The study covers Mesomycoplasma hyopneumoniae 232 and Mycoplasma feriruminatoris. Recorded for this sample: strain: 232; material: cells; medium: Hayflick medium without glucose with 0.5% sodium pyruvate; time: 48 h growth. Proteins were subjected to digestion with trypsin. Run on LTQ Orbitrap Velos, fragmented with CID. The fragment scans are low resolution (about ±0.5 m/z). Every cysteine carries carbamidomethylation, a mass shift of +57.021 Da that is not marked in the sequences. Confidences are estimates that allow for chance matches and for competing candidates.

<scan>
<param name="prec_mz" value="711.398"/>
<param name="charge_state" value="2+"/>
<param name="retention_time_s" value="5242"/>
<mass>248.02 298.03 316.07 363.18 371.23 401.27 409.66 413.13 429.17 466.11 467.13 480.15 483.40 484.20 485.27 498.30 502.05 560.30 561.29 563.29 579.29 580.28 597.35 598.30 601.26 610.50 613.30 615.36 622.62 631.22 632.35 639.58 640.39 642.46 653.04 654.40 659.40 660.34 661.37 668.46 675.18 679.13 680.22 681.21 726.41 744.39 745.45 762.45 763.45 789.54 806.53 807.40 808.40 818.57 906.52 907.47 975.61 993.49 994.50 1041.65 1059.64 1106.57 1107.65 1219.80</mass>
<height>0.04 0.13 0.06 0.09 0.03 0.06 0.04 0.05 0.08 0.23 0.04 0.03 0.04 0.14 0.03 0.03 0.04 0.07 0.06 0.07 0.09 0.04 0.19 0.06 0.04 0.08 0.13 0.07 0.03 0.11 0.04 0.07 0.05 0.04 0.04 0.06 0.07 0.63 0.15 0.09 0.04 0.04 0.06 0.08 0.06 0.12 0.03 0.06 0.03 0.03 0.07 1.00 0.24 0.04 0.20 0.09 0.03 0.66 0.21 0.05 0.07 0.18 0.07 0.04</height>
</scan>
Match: TTLISVFPSIN[+0.9840]TK
P(correct): 98%
Lower-ranked matches: nothing close
Molecular formula: C65H108N14O21
From protein: Thiol peroxidase, putative (tpx, Q601B9)
Residues whose order the peaks leave open: S9-I10, T12-K13
Assigned peaks: 807.40 is y7, 993.49 is y9, 660.34 is y6, 808.40 is y7 isotope, 994.50 is y9 isotope, 906.52 is y8, 597.35 is b6-H2O, 1106.57 is y10, 661.37 is y6 isotope, 298.03 is b3-H2O, 744.39 is b7-H2O, 907.47 is y8 isotope, 363.18 is y3, 429.17 is b4, 610.50 is y11 2+, 615.36 is b6, 1059.64 is b10, 1107.65 is y10 isotope, 563.29 is y5, 762.45 is b7, 598.30 is b6-H2O isotope, 316.07 is b3, 401.27 is a4, 1041.65 is b10-H2O, 248.02 is y2, 1219.80 is y11, 745.45 is b7-H2O isotope, 763.45 is b7 isotope, 498.30 is b5-H2O